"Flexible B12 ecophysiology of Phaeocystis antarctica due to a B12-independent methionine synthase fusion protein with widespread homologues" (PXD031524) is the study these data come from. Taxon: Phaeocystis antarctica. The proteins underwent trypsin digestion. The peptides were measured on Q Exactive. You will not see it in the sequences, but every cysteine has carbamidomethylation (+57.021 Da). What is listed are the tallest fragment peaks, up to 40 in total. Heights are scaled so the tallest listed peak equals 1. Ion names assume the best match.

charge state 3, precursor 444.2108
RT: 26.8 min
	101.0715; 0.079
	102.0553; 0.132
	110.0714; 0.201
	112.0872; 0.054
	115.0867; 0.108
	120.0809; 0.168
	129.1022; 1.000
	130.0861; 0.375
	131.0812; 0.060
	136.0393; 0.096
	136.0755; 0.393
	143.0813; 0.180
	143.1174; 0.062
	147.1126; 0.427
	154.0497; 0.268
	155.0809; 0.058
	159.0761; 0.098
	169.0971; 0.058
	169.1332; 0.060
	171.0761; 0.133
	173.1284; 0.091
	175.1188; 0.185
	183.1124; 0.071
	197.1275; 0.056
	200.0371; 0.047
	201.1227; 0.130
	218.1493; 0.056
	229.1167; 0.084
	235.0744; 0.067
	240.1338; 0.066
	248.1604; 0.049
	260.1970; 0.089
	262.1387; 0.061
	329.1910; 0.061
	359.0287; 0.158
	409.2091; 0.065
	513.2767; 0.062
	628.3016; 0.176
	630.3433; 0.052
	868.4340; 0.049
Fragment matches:
ion	m/z
y_1 +K	147.11
y_2 +D	262.14
y_3 +F	409.21
y_7	868.43
b_2 +SM[+15.9949]	235.07
y_1-H2O	129.10
y_1-NH3	130.09
b_2-CH4SO	171.08
E immonium	102.06
F immonium	120.08
Best match: SM[+15.9949]LDTTEKFDK (prob. 99%)
Calculated mass: 1329.6122 Da
Share of listed intensity explained: 44%
Protein: Sugar phosphate transporter domain-containing protein (PANT1444_LOCUS20565, A0A7S0I4T5)
Position in protein: 77-87
Species: Phaeocystis antarctica
Residues whose order the peaks leave open: S1-M2, L3-D4, T5-K8